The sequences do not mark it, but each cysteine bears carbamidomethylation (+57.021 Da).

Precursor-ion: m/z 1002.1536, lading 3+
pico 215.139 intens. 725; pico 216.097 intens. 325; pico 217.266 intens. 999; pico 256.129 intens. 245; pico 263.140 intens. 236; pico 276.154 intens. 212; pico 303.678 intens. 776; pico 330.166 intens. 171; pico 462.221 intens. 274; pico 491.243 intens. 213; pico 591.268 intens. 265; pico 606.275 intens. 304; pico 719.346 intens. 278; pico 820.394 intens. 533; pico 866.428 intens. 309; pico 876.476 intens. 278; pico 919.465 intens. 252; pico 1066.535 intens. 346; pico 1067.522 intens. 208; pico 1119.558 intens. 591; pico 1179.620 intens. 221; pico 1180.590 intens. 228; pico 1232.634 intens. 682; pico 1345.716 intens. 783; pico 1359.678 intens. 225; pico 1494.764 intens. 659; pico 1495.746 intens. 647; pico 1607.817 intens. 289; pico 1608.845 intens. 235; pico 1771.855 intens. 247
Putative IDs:
1. EINTNNAQGEYYLTDVISIFKEADEK, high, 90%
Mods: none
Elemental formula: C132H202N32O48
Calculated mass: 3003.4349 Da
Bond coverage: 8 of 25
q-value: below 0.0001
From protein: Bifunctional protein GlmU (glmU, Q8DSX2)
Neutral mass: 3003.439 Da
Stretches of unproven order: E1-L13, T14-V16, S18-I19, A23-D24, E25-K26
Ion assignments: 215.139: a2, 276.154: y2, 330.166: LTD internal, 462.221: y4, 591.268: y5, 719.346: y6, 866.428: y7, 1066.535: y9, 1179.620: y10, 1494.764: y13

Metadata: Sample species: Streptococcus mutans serotype C. Sample conditions: material: cytoplasmic membrane; medium: Terleckyj defined medium; genotype: wild type. Proteolysis: trypsin. Data were collected on Q Exactive HF.